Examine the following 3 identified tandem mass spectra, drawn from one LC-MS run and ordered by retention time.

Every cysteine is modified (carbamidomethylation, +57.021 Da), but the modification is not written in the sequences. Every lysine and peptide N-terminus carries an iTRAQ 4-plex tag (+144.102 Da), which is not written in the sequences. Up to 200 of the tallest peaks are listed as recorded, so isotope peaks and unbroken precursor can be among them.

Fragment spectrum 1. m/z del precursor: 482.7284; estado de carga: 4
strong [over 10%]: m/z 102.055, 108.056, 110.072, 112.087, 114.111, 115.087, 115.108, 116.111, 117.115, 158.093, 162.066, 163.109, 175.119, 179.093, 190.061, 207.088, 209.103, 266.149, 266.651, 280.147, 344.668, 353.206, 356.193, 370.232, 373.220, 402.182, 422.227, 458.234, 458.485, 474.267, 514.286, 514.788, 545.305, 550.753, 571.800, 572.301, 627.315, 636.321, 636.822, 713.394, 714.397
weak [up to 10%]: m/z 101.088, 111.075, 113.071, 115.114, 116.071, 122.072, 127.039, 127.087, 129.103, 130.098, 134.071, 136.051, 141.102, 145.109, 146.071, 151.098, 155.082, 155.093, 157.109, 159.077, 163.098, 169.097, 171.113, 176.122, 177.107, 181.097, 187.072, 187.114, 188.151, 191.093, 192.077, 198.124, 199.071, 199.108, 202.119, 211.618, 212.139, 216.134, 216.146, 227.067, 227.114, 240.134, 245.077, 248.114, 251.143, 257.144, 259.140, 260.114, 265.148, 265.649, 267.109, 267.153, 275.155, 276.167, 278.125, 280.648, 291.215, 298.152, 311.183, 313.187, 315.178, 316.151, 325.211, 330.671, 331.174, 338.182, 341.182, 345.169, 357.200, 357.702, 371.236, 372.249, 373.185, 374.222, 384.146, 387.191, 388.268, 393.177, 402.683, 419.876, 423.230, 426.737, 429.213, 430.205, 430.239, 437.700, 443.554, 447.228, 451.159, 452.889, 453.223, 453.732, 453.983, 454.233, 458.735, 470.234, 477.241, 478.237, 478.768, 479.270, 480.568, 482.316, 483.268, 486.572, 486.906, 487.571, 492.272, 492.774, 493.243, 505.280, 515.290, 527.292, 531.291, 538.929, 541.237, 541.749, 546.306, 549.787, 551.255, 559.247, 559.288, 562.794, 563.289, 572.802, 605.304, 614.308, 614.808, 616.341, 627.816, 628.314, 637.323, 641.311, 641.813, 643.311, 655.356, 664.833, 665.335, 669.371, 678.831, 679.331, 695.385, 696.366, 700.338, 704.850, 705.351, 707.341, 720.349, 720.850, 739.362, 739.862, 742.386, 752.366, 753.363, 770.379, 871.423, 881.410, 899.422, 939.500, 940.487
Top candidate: AHS[Phospho]HEDASRPAATPTR, probability 0.99
Chemical formula: C73[13C]3H123N27[15N]O29P
Theoretical neutral mass: 1926.8819 Da
Interpreted peaks: E immonium = 102.055 | H immonium = 110.072 | H immonium iso1 = 111.075 | R-NH3 immonium = 112.087 | tag reporter = 114.111 | tag reporter = 115.108 | tag reporter = 115.114 | tag reporter = 116.111 | tag reporter = 117.115 | internal-PA-CO = 141.102 | whole tag = 145.109 | y1-H2O = 157.109 | y1-NH3 = 158.093 | internal-AS = 159.077 | internal-PA = 169.097 | internal-TP-CO = 171.113 | y1 = 175.119 | y1 iso1 = 176.122 | b2^2 = 177.107 | internal-TP-H2O = 181.097 | internal-DA = 187.072 | y3^2 = 187.114 | a1 = 188.151 | internal-TP = 199.108 | b3-H3PO4^2 = 211.618 | b1 = 216.146 | internal-ED-H2O = 227.067 | internal-PAA = 240.134 | internal-ED = 245.077 | y2-NH3 = 259.140 | internal-HE = 267.109 | y2 = 276.167 | b4-H3PO4^2 = 280.147 | b4-H3PO4^2 iso1 = 280.648 | internal-ASR = 315.178 | a2 = 325.211 | internal-PAAT = 341.182 | b5-H3PO4^2 = 344.668 | b5-H3PO4^2 iso1 = 345.169 | b2 = 353.206 | y3-NH3 = 356.193 | y3-NH3 iso1 = 357.200 | y3 = 373.220 | y3 iso1 = 374.222 | b6-H3PO4^2 = 402.182 | b6-H3PO4^2 iso1 = 402.683 | b3-H3PO4 = 422.227 | b3-H3PO4 iso1 = 423.230 | y8-NH3^2 = 426.737 | internal-DASR = 430.205 | b7-H3PO4^2 = 437.700 | precursor-H3PO4^4 = 458.234 | precursor-H3PO4^4 iso1 = 458.485 | precursor-H3PO4^4 iso2 = 458.735 | y13^3 = 470.234 | y4 = 474.267 | y9^2 = 478.768 | y9^2 iso1 = 479.270 | y10-H2O^2 = 505.280 | y10^2 = 514.286 | y10^2 iso1 = 514.788 | y10^2 iso2 = 515.290 | y5-H2O = 527.292 | y5 = 545.305 | y5 iso1 = 546.306 | b4-H3PO4 = 559.288 | y11-H2O^2 = 562.794 | y11-NH3^2 = 563.289 | y11^2 = 571.800 | y11^2 iso1 = 572.301 | y11^2 iso2 = 572.802 | y6 = 616.341 | y12-H2O^2 = 627.315 | y12-H2O^2 iso1 = 627.816 | y12-H2O^2 iso2 = 628.314 | y12^2 = 636.321 | y12^2 iso1 = 636.822 | y12^2 iso2 = 637.323 | b11-H3PO4^2 = 643.311 | b12-H3PO4^2 = 678.831 | b12-H3PO4^2 iso1 = 679.331 | y7-H2O = 695.385 | y7-NH3 = 696.366 | y13^2 = 704.850 | y13^2 iso1 = 705.351 | y7 = 713.394 | y7 iso1 = 714.397 | y14-H3PO4^2 = 739.362 | y14-H3PO4^2 iso1 = 739.862 | y9-NH3 = 939.500

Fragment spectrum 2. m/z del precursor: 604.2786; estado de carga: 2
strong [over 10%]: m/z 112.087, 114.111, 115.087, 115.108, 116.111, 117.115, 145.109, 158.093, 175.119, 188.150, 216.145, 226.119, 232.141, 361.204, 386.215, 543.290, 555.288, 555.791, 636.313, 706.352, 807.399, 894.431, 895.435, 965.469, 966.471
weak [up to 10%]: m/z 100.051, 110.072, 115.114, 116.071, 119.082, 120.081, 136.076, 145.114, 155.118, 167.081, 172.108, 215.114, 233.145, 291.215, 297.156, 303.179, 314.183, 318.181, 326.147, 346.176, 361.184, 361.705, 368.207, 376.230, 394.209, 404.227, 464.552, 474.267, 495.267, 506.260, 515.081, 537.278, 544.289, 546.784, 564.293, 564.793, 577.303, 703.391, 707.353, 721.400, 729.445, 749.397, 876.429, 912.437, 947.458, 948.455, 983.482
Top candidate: ASTYS[Phospho]LEGR, probability 0.99
Chemical formula: C45[13C]3H79N13[15N]O20P
Theoretical neutral mass: 1206.5404 Da
Interpreted peaks: R-NH3 immonium = 112.087 | tag reporter = 114.111 | tag reporter = 115.108 | tag reporter = 115.114 | tag reporter = 116.111 | tag reporter = 117.115 | Y immonium = 136.076 | whole tag = 145.109 | y1-NH3 = 158.093 | y1 = 175.119 | a1 = 188.150 | y2-NH3 = 215.114 | b1 = 216.145 | y2 = 232.141 | y2 iso1 = 233.145 | b2 = 303.179 | y3 = 361.184 | a3 = 376.230 | b3-H2O = 386.215 | b3 = 404.227 | y4 = 474.267 | y5-H3PO4 = 543.290 | y5-H3PO4 iso1 = 544.289 | precursor-H3PO4^2 = 555.288 | precursor-H3PO4^2 iso1 = 555.791 | b5-H3PO4 = 636.313 | y6-H3PO4 = 706.352 | y6-H3PO4 iso1 = 707.353 | b6-H3PO4 = 749.397 | y7-H3PO4 = 807.399 | y8-H3PO4 = 894.431 | y8-H3PO4 iso1 = 895.435

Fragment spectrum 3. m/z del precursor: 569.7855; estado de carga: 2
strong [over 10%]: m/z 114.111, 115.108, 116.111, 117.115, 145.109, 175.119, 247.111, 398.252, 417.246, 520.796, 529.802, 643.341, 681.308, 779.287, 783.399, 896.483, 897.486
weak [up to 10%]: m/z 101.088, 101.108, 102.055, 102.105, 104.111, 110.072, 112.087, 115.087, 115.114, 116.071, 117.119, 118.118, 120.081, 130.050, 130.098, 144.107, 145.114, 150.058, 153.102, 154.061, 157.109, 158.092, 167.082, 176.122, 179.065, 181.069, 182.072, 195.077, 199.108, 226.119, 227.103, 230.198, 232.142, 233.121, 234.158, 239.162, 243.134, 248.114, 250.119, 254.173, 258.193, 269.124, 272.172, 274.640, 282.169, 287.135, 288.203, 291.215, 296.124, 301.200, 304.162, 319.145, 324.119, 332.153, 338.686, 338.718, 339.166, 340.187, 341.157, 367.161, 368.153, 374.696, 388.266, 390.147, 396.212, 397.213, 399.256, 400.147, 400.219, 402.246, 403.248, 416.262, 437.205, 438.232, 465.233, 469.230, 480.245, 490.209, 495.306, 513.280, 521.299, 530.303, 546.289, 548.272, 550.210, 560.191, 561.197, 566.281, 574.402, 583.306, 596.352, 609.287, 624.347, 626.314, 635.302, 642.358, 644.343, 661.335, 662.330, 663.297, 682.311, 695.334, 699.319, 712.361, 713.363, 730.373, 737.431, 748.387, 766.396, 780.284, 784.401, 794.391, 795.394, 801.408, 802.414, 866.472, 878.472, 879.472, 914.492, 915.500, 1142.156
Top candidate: LAS[Phospho]PELER, probability 0.99
Chemical formula: C43[13C]3H80N12[15N]O18P
Theoretical neutral mass: 1137.5553 Da
Interpreted peaks: E immonium = 102.055 | R-NH3 immonium = 112.087 | tag reporter = 114.111 | tag reporter = 115.108 | tag reporter = 115.114 | tag reporter = 116.111 | tag reporter = 117.115 | tag reporter = 117.119 | tag reporter iso1 = 118.118 | whole tag = 145.109 | y1-H2O = 157.109 | y1-NH3 = 158.092 | y1 = 175.119 | y1 iso1 = 176.122 | a1 = 230.198 | b1 = 258.193 | y2-NH3 = 287.135 | y2 = 304.162 | internal-PEL = 340.187 | b3-H3PO4 = 398.252 | b3-H3PO4 iso1 = 399.256 | y3-NH3 = 400.219 | y3 = 417.246 | internal-PELE = 469.230 | b4-H3PO4 = 495.306 | precursor-H3PO4^2 = 520.796 | precursor-H3PO4^2 iso1 = 521.299 | y4 = 546.289 | b5-H3PO4 = 624.347 | y5-NH3 = 626.314 | y5 = 643.341 | y5 iso1 = 644.343 | y6-H3PO4 = 712.361 | y6-H3PO4 iso1 = 713.363 | b6-H3PO4 = 737.431 | y7-H3PO4 = 783.399 | y7-H3PO4 iso1 = 784.401 | b7-H3PO4 = 866.472

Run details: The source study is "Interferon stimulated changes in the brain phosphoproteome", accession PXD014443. The sample was taken from Mus musculus. Digest: trypsin. Tandem mass spectra were obtained on Q Exactive.